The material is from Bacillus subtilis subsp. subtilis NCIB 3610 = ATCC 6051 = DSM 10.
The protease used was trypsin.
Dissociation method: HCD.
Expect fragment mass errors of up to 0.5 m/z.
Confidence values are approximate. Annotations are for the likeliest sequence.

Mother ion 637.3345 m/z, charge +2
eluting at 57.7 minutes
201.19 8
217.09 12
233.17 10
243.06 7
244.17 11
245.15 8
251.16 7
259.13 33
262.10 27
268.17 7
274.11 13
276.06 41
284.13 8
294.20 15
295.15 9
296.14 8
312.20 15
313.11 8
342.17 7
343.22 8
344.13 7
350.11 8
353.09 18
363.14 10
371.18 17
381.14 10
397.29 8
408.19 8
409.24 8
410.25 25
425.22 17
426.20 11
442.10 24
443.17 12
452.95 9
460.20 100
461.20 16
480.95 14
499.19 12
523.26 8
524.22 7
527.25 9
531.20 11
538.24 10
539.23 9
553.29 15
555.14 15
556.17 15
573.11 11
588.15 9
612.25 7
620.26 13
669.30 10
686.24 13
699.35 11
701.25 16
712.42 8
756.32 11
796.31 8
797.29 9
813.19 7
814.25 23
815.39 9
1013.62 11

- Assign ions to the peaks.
  276.06 y2 +WA, 363.14 y3 +S, 531.20 y5 +AP, 588.15 y6 +G, 701.25 y7 +L, 262.10 b2 +FN, 573.11 b5 +PTL, 686.24 b6 +L, 342.17 b3-NH3, 555.14 b5-H2O, 669.30 b6-NH3, 797.29 b8-NH3, 442.10 b4-H2O or y4-H2O, 460.20 y4 or b4, 796.31 b8-H2O or y8-H2O, 814.25 y8 or b8

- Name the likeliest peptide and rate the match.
  FNPTLLGAPSWA (0.99)

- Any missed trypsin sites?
  No, none.

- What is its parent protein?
  S-alkylcysteine N-acetyltransferase (snaA, O34350), residues 167 to 178.

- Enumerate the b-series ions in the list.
  b2, b5 and b6.

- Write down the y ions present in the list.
  y2, y3, y5, y6 and y7.